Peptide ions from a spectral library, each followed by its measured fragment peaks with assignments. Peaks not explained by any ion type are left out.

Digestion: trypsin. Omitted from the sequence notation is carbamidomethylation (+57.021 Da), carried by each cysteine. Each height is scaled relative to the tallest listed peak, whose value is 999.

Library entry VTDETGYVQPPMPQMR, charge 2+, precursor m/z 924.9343
- 136.076 | 28 <imm Y>
- 173.128 | 23 <a2>
- 175.119 | 40 <y1>
- 201.123 | 28 <b2>
- 217.081 | 27 <int TD>
- 228.134 | 31 <int VQ>
- 245.076 | 24 <int DE>
- 298.140 | 29 <b3-H2O>
- 316.150 | 27 <b3>
- 322.138 | 41 <int TGY>
- 328.113 | 23 <int TDE-H2O>
- 346.124 | 62 <int TDE>
- 417.196 | 20 <a4>
- 421.206 | 24 <int TGYV>
- 445.192 | 23 <b4>
- 447.172 | 26 <int TDET>
- 528.228 | 10 <b5-H2O>
- 531.270 | 174 <y4>
- 546.238 | 12 <b5>
- 585.249 | 21 <b6-H2O>
- 603.260 | 28 <b6>
- 738.328 | 23 <a7>
- 748.312 | 68 <b7-H2O>
- 759.361 | 66 <y6>
- 766.321 | 76 <b7>
- 839.388 | 46 <y7-NH3>
- 847.383 | 12 <b8-H2O>
- 856.415 | 999 <y7>
- 865.393 | 35 <b8>
- 967.449 | 72 <y8-NH3>
- 984.473 | 261 <y8>
- 993.450 | 21 <b9>
- 1083.541 | 218 <y9>
- 1246.604 | 79 <y10>
- 1303.627 | 122 <y11>
- 1404.675 | 85 <y12>
Confidence in the match: very strong

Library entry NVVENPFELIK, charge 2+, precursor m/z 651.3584
- 120.081 | 49 <imm F>
- 129.102 | 31 <y1-H2O>
- 130.086 | 26 <y1-NH3>
- 147.113 | 52 <y1>
- 186.123 | 999 <a2>
- 199.180 | 70 <int LI-CO>
- 201.123 | 46 <int VE-CO>
- 214.118 | 375 <b2>
- 215.139 | 24 <int EL-CO>
- 217.134 | 22 <int PF-CO>
- 227.175 | 20 <int LI>
- 229.118 | 61 <int VE>
- 243.134 | 33 <int EL>
- 244.092 | 30 <int EN>
- 245.128 | 25 <int PF>
- 260.197 | 40 <y2>
- 296.160 | 26 <b3-NH3>
- 313.187 | 108 <b3>
- 343.162 | 31 <int VEN>
- 373.280 | 47 <y3>
- 374.171 | 138 <int PFE>
- 487.255 | 100 <int PFEL>
- 488.213 | 61 <int ENPF>
- 502.323 | 55 <y4>
- 600.337 | 35 <int PFELI>
- 649.390 | 20 <y5>
- 746.443 | 269 <y6>
- 860.486 | 135 <y7>
- 971.519 | 44 <y8-H2O>
- 989.527 | 205 <y8>
- 1088.597 | 387 <y9>
Confidence in the match: very strong

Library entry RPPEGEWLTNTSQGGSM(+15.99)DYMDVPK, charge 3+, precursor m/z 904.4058
- 101.071 | 41 <imm Q>
- 129.102 | 201 <y1-H2O>
- 130.086 | 37 <y1-NH3>
- 136.076 | 65 <imm Y>
- 147.112 | 163 <y1>
- 159.092 | 70 <imm W>
- 197.128 | 49 <int VP>
- 198.087 | 44 <int TN-H2O>
- 216.097 | 250 <int TN>
- 226.154 | 133 <y2-H2O>
- 244.165 | 999 <y2>
- 254.160 | 43 <b2>
- 299.135 | 59 <int TNT-H2O>
- 317.145 | 50 <int TNT>
- 343.233 | 176 <y3>
- 458.260 | 72 <y4>
- 480.255 | 66 <b4>
- 483.243 | 121 <b8++>
- 524.762 | 121 <b9-H2O++>
- 533.767 | 169 <b9++>
- 551.233 | 37 <y9++>
- 581.781 | 60 <b10-H2O++>
- 589.301 | 55 <y5>
- 632.305 | 148 <b11-H2O++>
- 641.314 | 182 <b11++>
- 666.318 | 280 <b6>
- 675.824 | 181 <b12-H2O++>
- 752.361 | 74 <y6>
- 852.396 | 411 <b7>
- 867.389 | 75 <y7>
- 937.487 | 145 <a8>
- 965.481 | 490 <b8>
- 1048.519 | 61 <b9-H2O>
- 1066.531 | 260 <b9>
- 1151.497 | 120 <y11-CH4SO>
- 1158.476 | 137 <y10>
- 1180.571 | 277 <b10>
- 1215.498 | 414 <y11>
- 1281.613 | 55 <b11>
- 1326.528 | 136 <y12-NH3>
- 1343.558 | 61 <y12>
- 1368.649 | 66 <b12>
Confidence in the match: very strong

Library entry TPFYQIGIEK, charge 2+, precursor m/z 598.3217
- 120.081 | 999 <imm F>
- 129.102 | 641 <y1-H2O>
- 130.086 | 315 <y1-NH3>
- 136.076 | 623 <imm Y>
- 147.113 | 399 <y1>
- 171.113 | 600 <a2>
- 199.107 | 332 <b2>
- 258.144 | 269 <y2-H2O>
- 276.154 | 229 <y2>
- 346.175 | 223 <b3>
- 439.196 | 116 <int FYQ>
- 446.260 | 498 <y4>
- 536.251 | 160 <int PFYQ>
- 547.797 | 296 <y9++>
- 559.343 | 397 <y5>
- 669.392 | 130 <y6-H2O>
- 670.375 | 185 <y6-NH3>
- 687.402 | 247 <y6>
- 807.401 | 125 <b7>
- 850.465 | 892 <y7>
- 997.534 | 717 <y8>
Confidence in the match: very strong

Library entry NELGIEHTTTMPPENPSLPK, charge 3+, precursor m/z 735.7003
- 102.055 | 70 <imm E>
- 104.053 | 117 <imm M>
- 110.071 | 55 <imm H>
- 129.102 | 78 <y1-H2O>
- 147.112 | 56 <y1>
- 216.097 | 331 <a2>
- 226.082 | 210 <b2-H2O>
- 226.154 | 104 <y2-H2O>
- 244.092 | 471 <b2>
- 244.165 | 578 <y2>
- 324.154 | 47 <int PPE>
- 341.144 | 83 <int PEN>
- 357.176 | 188 <b3>
- 357.249 | 38 <y3>
- 414.197 | 50 <b4>
- 437.214 | 44 <int GIEH>
- 438.196 | 126 <int PPEN>
- 441.239 | 144 <y8++>
- 489.765 | 990 <y9++>
- 539.760 | 53 <b10-H2O++>
- 541.333 | 200 <y5>
- 622.280 | 69 <int PPENPS>
- 638.313 | 99 <b6-H2O>
- 655.376 | 115 <y6>
- 784.420 | 58 <y7>
- 793.379 | 59 <b7>
- 881.470 | 521 <y8>
- 894.428 | 61 <b8>
- 977.466 | 41 <b9-H2O>
- 978.524 | 999 <y9>
- 995.478 | 46 <b9>
- 1078.514 | 244 <b10-H2O>
- 1096.526 | 162 <b10>
- 1109.566 | 68 <y10>
- 1209.553 | 147 <b11-H2O>
- 1227.565 | 107 <b11>
- 1311.657 | 50 <y12>
- 1412.701 | 44 <y13>
Confidence in the match: very strong